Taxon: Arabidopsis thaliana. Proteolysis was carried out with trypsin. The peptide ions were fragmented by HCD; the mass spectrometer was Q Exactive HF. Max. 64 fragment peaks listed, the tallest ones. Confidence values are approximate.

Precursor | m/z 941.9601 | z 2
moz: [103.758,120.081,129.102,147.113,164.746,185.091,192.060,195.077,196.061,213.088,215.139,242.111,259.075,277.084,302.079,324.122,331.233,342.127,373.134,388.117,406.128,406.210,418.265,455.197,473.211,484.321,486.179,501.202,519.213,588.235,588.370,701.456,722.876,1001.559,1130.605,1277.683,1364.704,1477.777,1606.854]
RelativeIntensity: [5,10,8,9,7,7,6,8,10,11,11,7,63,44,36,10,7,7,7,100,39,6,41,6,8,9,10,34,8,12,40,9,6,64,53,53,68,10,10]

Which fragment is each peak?
147.113 = y1, 331.233 = y3, 418.265 = y4, 588.370 = y6, 701.456 = y7, 1001.559 = y10, 1130.605 = y11, 1277.683 = y12, 1364.704 = y13, 1477.777 = y14, 277.084 = b2, 406.128 = b3, 519.213 = b4, 129.102 = y1-H2O, 213.088 = b2-CH4SO, 259.075 = b2-H2O, 342.127 = b3-CH4SO, 388.117 = b3-H2O, 501.202 = b4-H2O, 588.235 = b5-H2O, 120.081 = imm. F

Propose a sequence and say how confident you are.
EM[+15.9949]ELSFEGNELGLSALK
Posterior probability: 0.99
Alternatives: -

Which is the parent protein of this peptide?
Glutamyl-tRNA reductase (AT9943_LOCUS8175, A0A7G2EGJ3), residues 641 to 657; the same sequence is also encoded elsewhere (other genes: 5).

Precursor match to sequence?
Since the calculated m/z is 941.9588, the error works out to +1.4 ppm.